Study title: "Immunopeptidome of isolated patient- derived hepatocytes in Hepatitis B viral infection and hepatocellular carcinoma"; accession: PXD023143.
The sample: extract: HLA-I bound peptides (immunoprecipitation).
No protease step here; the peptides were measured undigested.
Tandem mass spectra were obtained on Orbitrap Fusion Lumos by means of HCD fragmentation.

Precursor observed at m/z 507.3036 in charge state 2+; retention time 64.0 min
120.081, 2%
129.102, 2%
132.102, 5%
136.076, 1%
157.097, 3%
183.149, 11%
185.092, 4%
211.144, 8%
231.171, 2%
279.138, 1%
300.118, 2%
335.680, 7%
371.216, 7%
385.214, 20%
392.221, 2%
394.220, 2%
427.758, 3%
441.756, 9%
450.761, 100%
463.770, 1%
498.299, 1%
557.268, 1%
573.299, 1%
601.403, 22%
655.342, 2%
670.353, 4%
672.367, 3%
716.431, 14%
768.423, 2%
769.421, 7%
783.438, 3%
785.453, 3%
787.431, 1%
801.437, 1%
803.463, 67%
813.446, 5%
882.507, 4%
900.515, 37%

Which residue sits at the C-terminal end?
Leucine or isoleucine (L/I).

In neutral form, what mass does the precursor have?
The calculation (m/z − 1.00728) × 2 returns 1012.593 Da.

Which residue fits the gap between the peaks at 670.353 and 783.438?
The residue matching the gap of 113.085 is leucine or isoleucine (L/I), residue mass 113.084.

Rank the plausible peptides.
{"LPSDTRLVL": "firm, 99%"}

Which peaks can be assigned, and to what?
132.10 = y1, 157.10 = int PS-CO, 183.15 = a2, 185.09 = int PS, 211.14 = b2, 231.17 = y2, 300.12 = int PSD, 335.68 = b6^2, 392.22 = b7^2, 441.76 = b8^2, 450.76 = y8^2, 498.30 = precursor-H2O^2, 557.27 = int PSDTR, 601.40 = y5, 670.35 = b6, 716.43 = y6, 783.44 = b7, 785.45 = y7-H2O, 803.46 = y7, 882.51 = b8, 900.52 = y8

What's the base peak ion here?
m/z 450.761 is labelled y8^2, which refers to the last 8 residues (PSDTRLVL), charge 2+.